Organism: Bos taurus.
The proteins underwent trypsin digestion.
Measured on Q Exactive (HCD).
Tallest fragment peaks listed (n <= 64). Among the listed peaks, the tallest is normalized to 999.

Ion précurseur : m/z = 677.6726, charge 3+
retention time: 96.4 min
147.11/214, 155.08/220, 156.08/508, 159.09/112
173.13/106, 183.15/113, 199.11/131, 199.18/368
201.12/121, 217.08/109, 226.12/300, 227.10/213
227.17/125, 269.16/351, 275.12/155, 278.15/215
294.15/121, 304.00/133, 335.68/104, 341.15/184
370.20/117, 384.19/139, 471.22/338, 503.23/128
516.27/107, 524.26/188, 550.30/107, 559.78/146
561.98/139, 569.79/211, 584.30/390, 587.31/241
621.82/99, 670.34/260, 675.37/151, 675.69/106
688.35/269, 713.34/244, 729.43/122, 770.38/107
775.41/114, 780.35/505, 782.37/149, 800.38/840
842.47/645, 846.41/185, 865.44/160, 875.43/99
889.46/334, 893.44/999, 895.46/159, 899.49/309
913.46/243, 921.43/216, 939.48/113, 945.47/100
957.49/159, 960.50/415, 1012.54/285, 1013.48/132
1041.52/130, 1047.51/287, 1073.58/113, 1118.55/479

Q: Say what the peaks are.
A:
y1 156.08
y2 269.16
y3 384.19
y4 471.22
y5 584.30
y6 713.34
y7 800.38
y8 913.46
y10 1041.52
y11^2 569.79
b5 550.30
b7 780.35
b8 893.44
b10 1047.51
b10^2 524.26
b11 1118.55
b11^2 559.78
y7-H2O 782.37
y8-H2O 895.46
b8-H2O 875.43
a8 865.44
int PG 155.08
int LS-CO 173.13
int LS 201.12
int SE 217.08
int PGA 226.12

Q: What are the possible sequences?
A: AVEHLDDLPGALSELSDLH (prob. 0.99)

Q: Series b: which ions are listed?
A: b5, b7, b8, b10 and b11.